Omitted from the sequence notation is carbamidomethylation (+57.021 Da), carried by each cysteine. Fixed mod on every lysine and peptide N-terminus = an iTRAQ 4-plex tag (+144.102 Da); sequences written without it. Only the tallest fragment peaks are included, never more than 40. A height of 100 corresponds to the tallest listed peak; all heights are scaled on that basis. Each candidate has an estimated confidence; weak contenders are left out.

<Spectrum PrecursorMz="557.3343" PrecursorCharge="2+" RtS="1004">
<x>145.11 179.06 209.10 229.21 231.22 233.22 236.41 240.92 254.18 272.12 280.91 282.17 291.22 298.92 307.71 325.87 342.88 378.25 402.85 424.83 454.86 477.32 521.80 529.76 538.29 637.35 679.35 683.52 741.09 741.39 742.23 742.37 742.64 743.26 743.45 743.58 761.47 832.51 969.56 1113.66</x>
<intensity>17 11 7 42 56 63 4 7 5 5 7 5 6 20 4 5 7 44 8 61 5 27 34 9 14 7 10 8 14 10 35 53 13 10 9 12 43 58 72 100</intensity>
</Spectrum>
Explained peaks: 1113.66 precursor, 832.51 y7, 378.25 y2, 761.47 y6, 477.32 y3, 145.11 intact tag, 538.29 b4, 743.45 y6-H2O, 637.35 b5, 291.22 y1, 254.18 a1, 282.17 b1
Ranked matches: {"HAGQVVSK": "99%"}
Intensity explained: 36% | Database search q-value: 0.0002

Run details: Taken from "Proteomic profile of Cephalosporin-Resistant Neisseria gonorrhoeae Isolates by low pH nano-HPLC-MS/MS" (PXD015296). The biological source of the sample is Neisseria gonorrhoeae. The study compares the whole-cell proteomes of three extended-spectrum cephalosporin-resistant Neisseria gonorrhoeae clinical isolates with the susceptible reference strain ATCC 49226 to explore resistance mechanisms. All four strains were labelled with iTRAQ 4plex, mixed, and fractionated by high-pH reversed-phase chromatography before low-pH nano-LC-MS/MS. Cells grown 20 h on GC agar, lysed in urea/SDS with sonication, reduced, alkylated, acetone-precipitated, trypsin-digested, iTRAQ 4plex labelled and pooled; high-pH RP fractionation into 12 fractions; nano-LC C18 on Q Exactive. Conditions of this sample: material: cells; medium: GC agar; time: 20 h growth; extract: whole-cell lysate, tryptic peptides; itraq channels: reference strain ATCC 49226 (114) and three cephalosporin-resistant clinical isolates (115, 116, 117). The sample was digested using trypsin. Spectra from Q Exactive.